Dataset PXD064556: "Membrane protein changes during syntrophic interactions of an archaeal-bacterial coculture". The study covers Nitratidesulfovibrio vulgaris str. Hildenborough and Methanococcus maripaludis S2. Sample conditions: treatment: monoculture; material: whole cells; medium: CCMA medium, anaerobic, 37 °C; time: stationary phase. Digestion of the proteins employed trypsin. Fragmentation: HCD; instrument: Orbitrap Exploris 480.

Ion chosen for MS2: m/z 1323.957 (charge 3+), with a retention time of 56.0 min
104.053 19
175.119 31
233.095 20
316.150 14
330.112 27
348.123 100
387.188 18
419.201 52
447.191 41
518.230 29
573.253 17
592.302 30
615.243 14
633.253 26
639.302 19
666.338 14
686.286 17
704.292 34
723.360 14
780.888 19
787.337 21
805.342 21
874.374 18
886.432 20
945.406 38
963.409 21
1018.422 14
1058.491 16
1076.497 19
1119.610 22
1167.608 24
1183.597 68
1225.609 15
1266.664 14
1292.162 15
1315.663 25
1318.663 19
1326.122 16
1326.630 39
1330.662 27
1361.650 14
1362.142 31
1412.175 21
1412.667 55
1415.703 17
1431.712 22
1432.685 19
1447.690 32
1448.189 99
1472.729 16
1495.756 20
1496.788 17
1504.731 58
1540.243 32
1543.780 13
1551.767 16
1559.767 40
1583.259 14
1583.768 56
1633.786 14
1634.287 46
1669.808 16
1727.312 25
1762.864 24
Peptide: MTDVADATSAIATASDQEWEAFVGATFPSLYAMM[Oxidation]AKR (50%); or MTDVADATSAIATASDQEWEAFVGATFPSLYAM[Oxidation]MAKR (50%)
The doubt is over which residue is modified.
Source protein: Acetyl-CoA C-acetyltransferase (MMP1212, Q6LXY2); Taxon: Methanococcus maripaludis; Measured neutral mass: 3968.849 Da
Explained peaks for the first candidate:
m/z 104.053: immonium M
m/z 175.119: y1+
m/z 233.095: b2+
m/z 316.150: int(TDV)
m/z 330.112: b3-H2O+
m/z 348.123: b3+
m/z 387.188: int(TDVA)
m/z 447.191: b4+
m/z 518.230: b5+
m/z 592.302: y10++
m/z 615.243: b6-H2O+
m/z 633.253: b6+
m/z 686.286: b7-H2O+
m/z 704.292: b7+
m/z 723.360: y6+
m/z 787.337: b8-H2O+
m/z 805.342: b8+
m/z 874.374: b9-H2O+
m/z 886.432: y7+
m/z 945.406: b10-H2O+
m/z 963.409: b10+
m/z 1058.491: b11-H2O+
m/z 1076.497: b11+
m/z 1183.597: y10+
m/z 1266.664: y11-CH4SO+
m/z 1326.122: y23++
m/z 1326.630: y23++ 13C
m/z 1330.662: y11+
m/z 1361.650: y24++
m/z 1362.142: y24++ 13C
m/z 1412.175: y25++
m/z 1412.667: y25++ 13C
m/z 1431.712: y12+
m/z 1447.690: y26++
m/z 1448.189: y26++ 13C
m/z 1559.767: y14+
m/z 1583.259: y29++
m/z 1633.786: y30++
m/z 1634.287: y30++ 13C